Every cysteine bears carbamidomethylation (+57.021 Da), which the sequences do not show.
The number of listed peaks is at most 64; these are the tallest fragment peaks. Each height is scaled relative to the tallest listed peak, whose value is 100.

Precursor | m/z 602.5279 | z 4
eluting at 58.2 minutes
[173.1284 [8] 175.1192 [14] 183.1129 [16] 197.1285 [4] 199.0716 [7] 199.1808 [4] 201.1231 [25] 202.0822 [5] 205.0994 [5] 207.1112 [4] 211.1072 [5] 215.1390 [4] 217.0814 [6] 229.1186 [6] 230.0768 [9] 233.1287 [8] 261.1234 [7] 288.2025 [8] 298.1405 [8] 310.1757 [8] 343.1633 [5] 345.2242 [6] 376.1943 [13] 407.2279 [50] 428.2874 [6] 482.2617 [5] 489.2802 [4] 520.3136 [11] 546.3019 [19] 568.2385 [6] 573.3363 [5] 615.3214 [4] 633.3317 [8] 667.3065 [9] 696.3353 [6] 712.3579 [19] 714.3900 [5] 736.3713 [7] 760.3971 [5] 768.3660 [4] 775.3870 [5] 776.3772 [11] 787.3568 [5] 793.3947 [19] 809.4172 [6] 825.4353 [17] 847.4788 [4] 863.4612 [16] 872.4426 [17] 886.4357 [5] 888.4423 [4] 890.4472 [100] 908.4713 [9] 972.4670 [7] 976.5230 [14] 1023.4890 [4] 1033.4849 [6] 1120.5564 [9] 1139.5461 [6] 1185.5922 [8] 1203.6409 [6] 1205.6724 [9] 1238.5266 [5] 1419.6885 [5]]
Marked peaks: y1 = 175.12; y3 = 376.19; y4 = 489.28; y5 = 546.30; y6 = 633.33; b2 = 205.10; b11 = 1238.53; b14++ = 787.36; y6-H2O = 615.32
Shortlist: {"FGLSNHCTSPHTFSNSSGINSR": "90%"}
Precursor mass error: +2.2 ppm | Matched intensity: 12% | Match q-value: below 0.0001

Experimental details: The sample under study is from Schistosoma mansoni. Recorded for this sample: material: male posterior third (back end); time: adult, 45 days after mouse infection; sex: male. Digestion: trypsin.